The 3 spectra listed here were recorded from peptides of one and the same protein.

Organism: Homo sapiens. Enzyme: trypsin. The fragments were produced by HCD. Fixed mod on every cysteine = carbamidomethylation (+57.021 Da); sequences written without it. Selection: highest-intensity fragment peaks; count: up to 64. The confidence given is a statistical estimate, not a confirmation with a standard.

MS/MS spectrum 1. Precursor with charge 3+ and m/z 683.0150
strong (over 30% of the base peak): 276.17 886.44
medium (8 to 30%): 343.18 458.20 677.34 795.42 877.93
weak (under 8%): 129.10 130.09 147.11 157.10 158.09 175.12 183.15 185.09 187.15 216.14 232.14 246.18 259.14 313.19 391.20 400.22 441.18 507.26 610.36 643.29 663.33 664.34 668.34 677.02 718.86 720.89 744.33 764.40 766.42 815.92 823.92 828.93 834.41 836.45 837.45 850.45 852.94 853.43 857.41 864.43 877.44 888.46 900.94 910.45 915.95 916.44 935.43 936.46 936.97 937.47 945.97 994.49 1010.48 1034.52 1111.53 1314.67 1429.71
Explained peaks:
175.12	y1
276.17	y2
391.20	y3
834.41	y7
1034.52	y9
795.42	y14^2+
852.94	y15^2+
910.45	y16^2+
945.97	y17^2+
343.18	b3
458.20	b4
643.29	b6
744.33	b7
857.41	b8
507.26	b9^2+
664.34	b12^2+
720.89	b13^2+
764.40	b14^2+
828.93	b15^2+
886.44	b16^2+
936.97	b17^2+
158.09	y1-17
259.14	y2-17
441.18	b4-17
877.44	b16-18^2+
877.93	b16-17^2+
677.02	precursor-18^3+
677.34	precursor-17^3+
400.22	int. NATI
937.47	b17^2+ 13C
Best match: RADDNATIRVTNLSEDTR - almost certain

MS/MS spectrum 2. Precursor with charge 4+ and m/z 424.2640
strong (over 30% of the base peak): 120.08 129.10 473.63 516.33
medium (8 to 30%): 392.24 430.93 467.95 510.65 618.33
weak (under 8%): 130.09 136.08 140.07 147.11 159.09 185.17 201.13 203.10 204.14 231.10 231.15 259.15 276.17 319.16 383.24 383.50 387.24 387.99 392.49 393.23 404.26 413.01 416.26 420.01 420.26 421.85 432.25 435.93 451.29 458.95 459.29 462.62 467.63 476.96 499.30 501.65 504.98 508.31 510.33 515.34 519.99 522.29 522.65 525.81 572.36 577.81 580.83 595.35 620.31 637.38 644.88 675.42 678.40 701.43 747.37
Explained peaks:
147.11	y1
404.26	y3
525.81	y8^2+
435.93	y10^3+
473.63	y11^3+
516.33	y12^3+
276.17	b2
430.93	b10^3+
129.10	y1-18
130.09	y1-17
393.23	y6-17^2+
595.35	y9-17^2+
644.88	y10-17^2+
701.43	y11-17^2+
259.15	b2-17
637.38	b10-17^2+
420.01	precursor-17^4+
203.10	int. ET-28
231.10	int. ET
120.08	imm(F)
420.26	precursor-17^4+ 13C
Best match: FKIVRTFRIETRK - almost certain

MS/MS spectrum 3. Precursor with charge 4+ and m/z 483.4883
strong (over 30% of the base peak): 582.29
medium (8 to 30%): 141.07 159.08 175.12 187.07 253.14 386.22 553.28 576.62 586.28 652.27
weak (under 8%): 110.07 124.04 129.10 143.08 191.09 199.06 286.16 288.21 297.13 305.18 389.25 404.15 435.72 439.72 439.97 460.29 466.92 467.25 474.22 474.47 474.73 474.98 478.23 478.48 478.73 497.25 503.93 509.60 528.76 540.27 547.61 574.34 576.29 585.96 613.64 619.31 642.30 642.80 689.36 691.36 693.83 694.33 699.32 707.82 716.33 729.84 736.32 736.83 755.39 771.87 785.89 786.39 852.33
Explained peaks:
175.12	y1
288.21	y2
389.25	y3
460.29	y4
574.34	y5
689.36	y6
466.92	y12^3+
509.60	y13^3+
553.28	y14^3+
582.29	y15^3+
187.07	b2
528.76	b9^2+
736.32	b13^2+
586.28	b16^3+
786.39	y7-18
691.36	y12-17^2+
755.39	y13-17^2+
159.08	a2
467.25	y12^3+ 13C
736.83	b13^2+ 13C
Best match: GESMQPNRRADDNATIR - almost certain

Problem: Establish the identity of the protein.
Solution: Eukaryotic translation initiation factor 3 subunit G (EIF3G, O75821).

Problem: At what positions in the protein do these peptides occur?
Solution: FKIVRTFRIETRK (79-91), GESMQPNRRADDNATIR (226-242), RADDNATIRVTNLSEDTR (234-251).

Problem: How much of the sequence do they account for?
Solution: 39 of the 320 residues, or 12%.